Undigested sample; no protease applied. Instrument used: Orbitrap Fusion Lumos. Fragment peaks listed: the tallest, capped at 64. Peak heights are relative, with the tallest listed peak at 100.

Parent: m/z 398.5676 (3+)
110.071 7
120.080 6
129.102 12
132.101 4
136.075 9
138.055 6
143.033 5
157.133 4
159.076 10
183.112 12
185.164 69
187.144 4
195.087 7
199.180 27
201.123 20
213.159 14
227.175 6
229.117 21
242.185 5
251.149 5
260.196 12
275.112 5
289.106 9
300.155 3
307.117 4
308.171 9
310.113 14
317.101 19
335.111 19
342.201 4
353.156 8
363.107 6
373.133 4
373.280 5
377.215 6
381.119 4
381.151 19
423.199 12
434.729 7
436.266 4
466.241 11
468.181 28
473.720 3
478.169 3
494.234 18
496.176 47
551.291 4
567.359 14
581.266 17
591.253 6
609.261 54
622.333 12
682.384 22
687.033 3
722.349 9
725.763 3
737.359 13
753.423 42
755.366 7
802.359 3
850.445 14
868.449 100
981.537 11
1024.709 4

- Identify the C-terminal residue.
  Leucine or isoleucine, L/I.

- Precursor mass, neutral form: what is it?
  1192.681 Da, obtained as 3 × (m/z − 1.00728).

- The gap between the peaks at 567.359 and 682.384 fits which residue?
  The gap equals 115.025 and corresponds to aspartate (D), which has a residue mass of 115.027.

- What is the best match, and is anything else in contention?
  VLLDADGHIKL
Conf.: near certain
Alternatives: none close

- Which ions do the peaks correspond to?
  132.101 (y(1)) | 260.196 (y(2)) | 373.280 (y(3)) | 187.144 (y(3)++) | 567.359 (y(5)) | 682.384 (y(6)) | 753.423 (y(7)) | 377.215 (y(7)++) | 868.449 (y(8)) | 434.729 (y(8)++) | 981.537 (y(9)) | 213.159 (b(2)) | 242.185 (y(2)-H2O) | 850.445 (y(8)-H2O) | 185.164 (a(2)) | 300.155 (internal LDA) | 308.171 (internal GHI) | 310.113 (internal DGH) | 342.201 (internal LLD) | 381.151 (internal ADGH) | 423.199 (internal DGHI) | 436.266 (internal GHIK) | 110.071 (immonium H)

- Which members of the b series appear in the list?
  b2.